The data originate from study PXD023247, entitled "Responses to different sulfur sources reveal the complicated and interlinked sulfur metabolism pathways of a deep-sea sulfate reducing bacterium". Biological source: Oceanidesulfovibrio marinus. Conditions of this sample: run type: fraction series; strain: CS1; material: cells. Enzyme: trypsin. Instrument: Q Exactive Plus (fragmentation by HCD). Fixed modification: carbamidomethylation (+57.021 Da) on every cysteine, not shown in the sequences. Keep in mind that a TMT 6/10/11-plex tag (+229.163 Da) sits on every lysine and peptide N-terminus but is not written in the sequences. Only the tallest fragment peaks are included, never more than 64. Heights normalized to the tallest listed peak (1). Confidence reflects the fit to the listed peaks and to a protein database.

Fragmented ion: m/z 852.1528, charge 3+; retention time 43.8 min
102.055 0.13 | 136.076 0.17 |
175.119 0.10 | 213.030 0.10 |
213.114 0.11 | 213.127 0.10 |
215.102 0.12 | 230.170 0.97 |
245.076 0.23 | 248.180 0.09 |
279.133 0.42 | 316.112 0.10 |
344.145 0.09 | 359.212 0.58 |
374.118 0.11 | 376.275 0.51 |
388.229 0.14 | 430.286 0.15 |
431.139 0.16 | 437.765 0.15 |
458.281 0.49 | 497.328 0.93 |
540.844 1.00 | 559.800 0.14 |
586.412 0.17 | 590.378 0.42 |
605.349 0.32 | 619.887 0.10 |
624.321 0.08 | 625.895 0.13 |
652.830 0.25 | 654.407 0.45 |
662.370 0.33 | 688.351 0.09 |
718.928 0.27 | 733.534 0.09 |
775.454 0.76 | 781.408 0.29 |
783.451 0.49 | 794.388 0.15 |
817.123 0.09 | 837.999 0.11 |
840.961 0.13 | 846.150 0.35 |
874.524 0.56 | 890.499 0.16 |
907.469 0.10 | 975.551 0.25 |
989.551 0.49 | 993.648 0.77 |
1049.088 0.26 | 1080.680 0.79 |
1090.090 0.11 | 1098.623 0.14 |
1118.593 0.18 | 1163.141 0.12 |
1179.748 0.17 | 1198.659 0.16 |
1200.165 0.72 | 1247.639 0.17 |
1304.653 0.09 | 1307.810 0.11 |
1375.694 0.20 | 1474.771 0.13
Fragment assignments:
102.055	imm. E
136.076	imm. Y
215.102	internal VD
230.170	whole tag
245.076	internal DE
316.112	internal EEG
344.145	internal VDE
359.212	b1
374.118	internal DEE
376.275	y1
430.286	a2
431.139	internal DEEG
458.281	b2
497.328	y4^2
540.844	y5^2
590.378	y6^2
605.349	b3
625.895	y7^2
654.407	y8^2
662.370	b4
718.928	y9^2
733.534	y2
775.454	b5
783.451	y10^2
840.961	y11^2
846.150	precursor-18^3
874.524	b6
890.499	y12^2
975.551	y14^2
989.551	b7
993.648	y4
1049.088	y15^2
1080.680	y5
1090.090	b16^2
1098.623	y16^2
1118.593	b8
1179.748	y6
1247.639	b9
1304.653	b10
1307.810	y8
1375.694	b11
1474.771	b12
Matches:
#1 EVFGIVDEEGAVSPYKK, 99%
Theoretical neutral mass: 2553.4299 Da | Bond coverage: 15 of 16 | Protein match: Rho termination factor, N-terminal domain (DQK91_04380, A0A6P1ZP84) | Position in protein: 34-50 | Organism: Oceanidesulfovibrio marinus | Precursor neutral mass: 2553.437 Da